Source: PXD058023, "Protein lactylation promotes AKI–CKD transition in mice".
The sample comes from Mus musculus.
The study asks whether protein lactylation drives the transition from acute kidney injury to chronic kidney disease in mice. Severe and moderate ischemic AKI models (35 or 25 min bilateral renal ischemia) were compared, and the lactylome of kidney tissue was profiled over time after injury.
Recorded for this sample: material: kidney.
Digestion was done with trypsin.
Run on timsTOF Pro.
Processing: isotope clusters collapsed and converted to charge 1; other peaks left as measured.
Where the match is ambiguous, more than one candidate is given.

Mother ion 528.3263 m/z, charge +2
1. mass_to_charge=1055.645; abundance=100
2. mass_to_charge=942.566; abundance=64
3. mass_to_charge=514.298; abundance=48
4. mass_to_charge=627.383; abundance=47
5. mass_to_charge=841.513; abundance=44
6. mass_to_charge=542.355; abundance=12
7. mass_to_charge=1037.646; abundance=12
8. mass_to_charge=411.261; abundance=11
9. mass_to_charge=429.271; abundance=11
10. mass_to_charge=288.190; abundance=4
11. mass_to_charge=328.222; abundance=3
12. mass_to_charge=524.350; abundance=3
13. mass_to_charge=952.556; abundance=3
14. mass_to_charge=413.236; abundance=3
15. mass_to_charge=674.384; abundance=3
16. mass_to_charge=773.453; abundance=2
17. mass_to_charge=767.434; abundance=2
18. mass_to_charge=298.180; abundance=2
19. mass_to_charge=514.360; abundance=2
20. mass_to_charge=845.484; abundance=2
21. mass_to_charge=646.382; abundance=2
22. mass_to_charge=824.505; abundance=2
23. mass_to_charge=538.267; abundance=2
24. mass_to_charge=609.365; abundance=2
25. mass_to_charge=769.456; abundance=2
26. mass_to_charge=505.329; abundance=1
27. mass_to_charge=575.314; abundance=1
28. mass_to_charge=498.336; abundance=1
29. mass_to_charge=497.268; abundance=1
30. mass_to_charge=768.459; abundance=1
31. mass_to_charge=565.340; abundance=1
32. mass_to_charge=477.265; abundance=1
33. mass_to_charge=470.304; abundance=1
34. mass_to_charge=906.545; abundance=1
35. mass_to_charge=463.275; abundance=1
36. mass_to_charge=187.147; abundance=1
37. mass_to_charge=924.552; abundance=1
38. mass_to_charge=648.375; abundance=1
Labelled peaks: 1055.645 (precursor); 942.566 (y7); 514.298 (y4); 627.383 (y5); 841.513 (y6); 542.355 (b4); 411.261 (b3-H2O); 429.271 (b3); 328.222 (int(K(hib)L)); 514.360 (a4); 497.268 (y4-NH3); 463.275 (y7-NH3^2); 187.147 (a2); 924.552 (y7-H2O)
Candidate peptides:
- ITK(hib)LPELR, fairly confident
Monoisotopic mass: 1054.6386 Da
Cleavages seen: 4 of 7
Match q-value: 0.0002
Order not fixed by the main ion series: P5-R8